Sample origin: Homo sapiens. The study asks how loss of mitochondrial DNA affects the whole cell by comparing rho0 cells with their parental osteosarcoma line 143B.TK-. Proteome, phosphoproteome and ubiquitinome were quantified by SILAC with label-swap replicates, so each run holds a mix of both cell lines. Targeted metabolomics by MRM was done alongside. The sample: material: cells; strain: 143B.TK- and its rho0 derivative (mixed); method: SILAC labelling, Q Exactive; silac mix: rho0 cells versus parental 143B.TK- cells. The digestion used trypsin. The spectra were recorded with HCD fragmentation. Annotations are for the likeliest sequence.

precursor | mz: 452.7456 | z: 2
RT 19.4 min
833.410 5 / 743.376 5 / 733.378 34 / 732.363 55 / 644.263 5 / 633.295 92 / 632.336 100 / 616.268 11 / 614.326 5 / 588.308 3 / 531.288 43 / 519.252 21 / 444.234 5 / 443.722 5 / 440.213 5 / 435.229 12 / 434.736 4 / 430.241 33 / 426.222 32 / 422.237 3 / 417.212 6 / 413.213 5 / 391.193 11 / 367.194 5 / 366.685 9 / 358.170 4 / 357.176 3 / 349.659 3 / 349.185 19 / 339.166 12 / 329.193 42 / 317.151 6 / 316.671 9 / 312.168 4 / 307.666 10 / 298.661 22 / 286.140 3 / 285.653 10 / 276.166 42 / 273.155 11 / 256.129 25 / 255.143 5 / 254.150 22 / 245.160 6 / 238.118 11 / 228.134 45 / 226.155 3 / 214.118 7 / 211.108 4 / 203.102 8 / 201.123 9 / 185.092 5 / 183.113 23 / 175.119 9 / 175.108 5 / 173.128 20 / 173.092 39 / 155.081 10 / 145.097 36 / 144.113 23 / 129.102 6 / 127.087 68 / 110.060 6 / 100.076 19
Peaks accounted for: 632.336 (y6+) | 531.288 (y5+) | 329.193 (y3+) | 733.378 (y7+) | 430.241 (y4+) | 256.129 (b2-NH3+) | 144.113 (a1+) | 273.155 (b2+) | 307.666 (y6-H2O++) | 175.119 (y1+) | 316.671 (y6++) | 245.160 (a2+) | 367.194 (y7++) | 255.143 (b2-H2O+) | 614.326 (y6-H2O+) | 444.234 (precursor-NH3++) | 413.213 (y4-NH3+) | 312.168 (y3-NH3+) | 357.176 (b3-NH3+)
ID: [Carbamyl]-KTTTTPGR (confidence 0.99)
Theoretical neutral mass: 903.4774 Da
Mass error: -0.8 ppm
Share of listed intensity explained: 33%
From protein: High mobility group protein HMG-I/HMG-Y (HMGA1, P17096)
Location: 74-81
Organism: Homo sapiens